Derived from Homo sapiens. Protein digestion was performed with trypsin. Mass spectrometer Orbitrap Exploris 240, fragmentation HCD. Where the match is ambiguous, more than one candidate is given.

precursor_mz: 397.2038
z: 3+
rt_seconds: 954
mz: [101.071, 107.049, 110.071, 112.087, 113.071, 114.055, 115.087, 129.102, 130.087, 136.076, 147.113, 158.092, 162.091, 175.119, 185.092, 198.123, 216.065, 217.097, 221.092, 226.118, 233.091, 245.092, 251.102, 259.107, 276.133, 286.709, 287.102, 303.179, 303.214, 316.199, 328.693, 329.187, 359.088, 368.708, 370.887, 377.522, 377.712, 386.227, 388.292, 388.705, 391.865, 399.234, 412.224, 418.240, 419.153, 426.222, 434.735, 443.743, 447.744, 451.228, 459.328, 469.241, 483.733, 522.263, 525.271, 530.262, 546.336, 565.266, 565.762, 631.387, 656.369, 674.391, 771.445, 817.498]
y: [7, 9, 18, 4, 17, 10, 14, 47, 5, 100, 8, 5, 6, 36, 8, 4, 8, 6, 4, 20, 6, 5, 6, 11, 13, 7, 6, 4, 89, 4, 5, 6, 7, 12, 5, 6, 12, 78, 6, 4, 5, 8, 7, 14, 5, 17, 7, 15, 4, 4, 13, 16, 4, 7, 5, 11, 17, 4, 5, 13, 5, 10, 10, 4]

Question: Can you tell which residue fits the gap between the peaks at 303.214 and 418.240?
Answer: The residue mass of aspartate (D) is 115.027, which matches the gap of 115.026.

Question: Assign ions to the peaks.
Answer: 175.119: y1 +R | 303.214: y2 +K | 418.240: y3 +D | 546.336: y4 +K | 674.391: y5 +Q | 771.445: y6 +P | 386.227: y6²⁺ | 443.743: y7²⁺ +D | 525.271: y8²⁺ +Y | 419.153: b3 +[Delta:H(2)C(2)]-NYD | 158.092: y1-NH3 | 328.693: y5-H2O²⁺ | 329.187: y5-NH3²⁺ | 377.712: y6-NH3²⁺ | 434.735: y7-H2O²⁺ | 287.102: b2-NH3 | 113.071: a1 | 276.133: a2 | 198.123: PQ-CO internal | 226.118: PQ internal | 469.241: DPQK internal | 101.071: imm. Q | 112.087: imm. R-NH3 | 136.076: imm. Y

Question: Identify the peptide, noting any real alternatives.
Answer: [Delta:H(2)C(2)]-NYDPQKDKR
Confidence: fairly high